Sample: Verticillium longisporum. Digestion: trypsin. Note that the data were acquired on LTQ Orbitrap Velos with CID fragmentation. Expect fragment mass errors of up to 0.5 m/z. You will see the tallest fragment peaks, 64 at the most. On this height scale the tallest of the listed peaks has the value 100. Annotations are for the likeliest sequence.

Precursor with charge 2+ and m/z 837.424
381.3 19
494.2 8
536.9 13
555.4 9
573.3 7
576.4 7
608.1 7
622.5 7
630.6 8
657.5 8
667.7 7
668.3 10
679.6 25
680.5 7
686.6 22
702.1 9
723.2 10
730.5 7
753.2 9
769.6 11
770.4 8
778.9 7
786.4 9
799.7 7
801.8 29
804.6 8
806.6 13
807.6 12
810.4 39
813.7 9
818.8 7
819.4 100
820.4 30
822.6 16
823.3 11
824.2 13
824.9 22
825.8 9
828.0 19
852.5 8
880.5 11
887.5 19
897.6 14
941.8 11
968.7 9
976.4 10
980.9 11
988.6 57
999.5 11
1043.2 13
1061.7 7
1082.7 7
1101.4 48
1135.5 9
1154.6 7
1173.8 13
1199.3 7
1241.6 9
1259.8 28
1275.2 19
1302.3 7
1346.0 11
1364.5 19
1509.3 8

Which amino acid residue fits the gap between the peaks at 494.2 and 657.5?
A gap of 163.3 fits tyrosine (Y), residue mass 163.1.

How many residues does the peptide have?
A total of 14 residues.

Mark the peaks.
y3 +AYK 381.3, y4 +L 494.2, y5 +Y 657.5, y6 +E 786.4, y7 +T 887.5, y8 +T 988.6, y9 +L 1101.4, y11 +SA 1259.8, y11 2+ 630.6, b5 573.3, b6 +L 686.6, b12 1364.5, y10-H2O 1154.6, y11-H2O 1241.6, b5-H2O 555.4, b6-H2O 668.3, b9-H2O 999.5, b7-H2O or y6-NH3 769.6

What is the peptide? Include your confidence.
EWVSALTTEYLAYK
Posterior probability: 0.99

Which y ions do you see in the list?
y3, y4, y5, y6, y7, y8, y9 and y11.

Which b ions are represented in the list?
b5, b6 and b12.

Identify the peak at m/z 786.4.
m/z 786.4 corresponds to y6, i.e. the last 6 residues (EYLAYK), charge 1+.